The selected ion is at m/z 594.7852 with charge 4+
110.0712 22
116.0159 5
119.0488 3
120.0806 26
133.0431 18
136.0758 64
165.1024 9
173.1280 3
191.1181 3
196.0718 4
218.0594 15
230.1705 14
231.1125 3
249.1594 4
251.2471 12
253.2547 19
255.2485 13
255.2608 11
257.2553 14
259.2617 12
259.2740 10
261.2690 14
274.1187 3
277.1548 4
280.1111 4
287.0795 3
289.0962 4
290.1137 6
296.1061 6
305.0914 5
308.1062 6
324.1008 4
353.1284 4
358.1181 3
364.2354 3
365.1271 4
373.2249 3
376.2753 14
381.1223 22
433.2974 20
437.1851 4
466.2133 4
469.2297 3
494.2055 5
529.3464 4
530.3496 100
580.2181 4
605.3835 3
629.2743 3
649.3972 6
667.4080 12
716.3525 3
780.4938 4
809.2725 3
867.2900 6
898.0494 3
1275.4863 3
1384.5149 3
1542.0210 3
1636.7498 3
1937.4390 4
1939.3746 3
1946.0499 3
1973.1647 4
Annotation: 376.2753 = y1, 433.2974 = y2, 530.3496 = y3, 667.4080 = y4, 780.4938 = y5, 308.1062 = b2, 365.1271 = b3, 580.2181 = b6, 649.3972 = y4-H2O, 809.2725 = b8-H2O, 280.1111 = a2, 218.0594 = int(C(+57.02)G), 249.1594 = int(LY-CO), 277.1548 = int(LY), 287.0795 = int(C(+57.02)GS-H2O), 289.0962 = int(AGC(+57.02)), 296.1061 = int(C(+57.02)Y-CO), 305.0914 = int(C(+57.02)GS), 324.1008 = int(C(+57.02)Y), 364.2354 = int(LLH), 381.1223 = int(YGC(+57.02)), 437.1851 = int(C(+57.02)YL), 494.2055 = int(LYGC(+57.02)), 110.0712 = imm. H, 120.0806 = imm. F, 133.0431 = imm. C(cam), 136.0758 = imm. Y, 230.1705 = intact tag
Possible sequences:
- FC(+57.02)GSAGC(+57.02)SLYGC(+57.02)YLLHPGK(+229.16): 90%
Modified residues: carbamidomethylation on C2, carbamidomethylation on C7, carbamidomethylation on C12 and a TMT 6/10/11-plex tag on K19
Elemental formula: C102[13C]4H159N26[15N]O29S3
Calculated monoisotopic mass: 2375.1064 Da
Mass error: +2.2 ppm
Backbone bonds with an ion: 8 of 18
Residues whose order the peaks leave open: F1-C2, S4-G6, C7-L14

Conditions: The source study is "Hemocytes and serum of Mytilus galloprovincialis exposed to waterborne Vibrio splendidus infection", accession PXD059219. Origin (species): Mytilus galloprovincialis. Recorded for this sample: run type: fraction series; material: hemocytes; tmt mix: 5 control and 5 Vibrio splendidus infected pools; fraction: high pH fraction 6. The digestion used trypsin. Acquisition instrument: LTQ Orbitrap Elite.